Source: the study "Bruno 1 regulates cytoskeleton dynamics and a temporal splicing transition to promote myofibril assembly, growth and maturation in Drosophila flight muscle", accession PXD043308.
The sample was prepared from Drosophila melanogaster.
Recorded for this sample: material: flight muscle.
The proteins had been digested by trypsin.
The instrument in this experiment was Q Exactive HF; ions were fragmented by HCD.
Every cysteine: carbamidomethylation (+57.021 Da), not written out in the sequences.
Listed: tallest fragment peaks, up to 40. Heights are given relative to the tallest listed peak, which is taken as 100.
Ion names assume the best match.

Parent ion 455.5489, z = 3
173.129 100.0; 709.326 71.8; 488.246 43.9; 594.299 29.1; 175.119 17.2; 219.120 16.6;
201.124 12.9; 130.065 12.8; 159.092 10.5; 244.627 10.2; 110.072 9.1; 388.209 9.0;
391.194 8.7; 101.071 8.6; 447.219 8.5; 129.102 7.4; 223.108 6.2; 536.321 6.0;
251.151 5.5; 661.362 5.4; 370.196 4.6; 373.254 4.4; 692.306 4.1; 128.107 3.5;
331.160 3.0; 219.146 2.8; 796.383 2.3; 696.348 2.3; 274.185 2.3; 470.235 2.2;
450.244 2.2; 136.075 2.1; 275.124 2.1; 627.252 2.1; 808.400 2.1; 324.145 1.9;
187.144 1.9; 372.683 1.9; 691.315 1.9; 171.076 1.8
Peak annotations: y1 175.119, y3 391.194, y4 488.246, y4 2+ 244.627, b2 251.151, b3 388.209, y4-H2O 470.235, b3-H2O 370.196, b6-H2O 2+ 372.683, immonium H 110.072, immonium W 159.092
Match: LHHWSTDPSER (prob. 0.99)
Molecular formula: C59H85N19O19
Precursor error: -1.5 ppm
Bond coverage: 5 of 10
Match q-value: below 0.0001
Source protein: Large ribosomal subunit protein bL9m (mRpL9, Q9VF89)
Position in protein: 213-223
Organism: Drosophila melanogaster
Further peaks fit a co-eluting peptide: TVDGSFQR, 2+, precursor 455.22. Ions: b2 201.124, y3 450.244, y5 594.299, y6 709.326, y7 808.400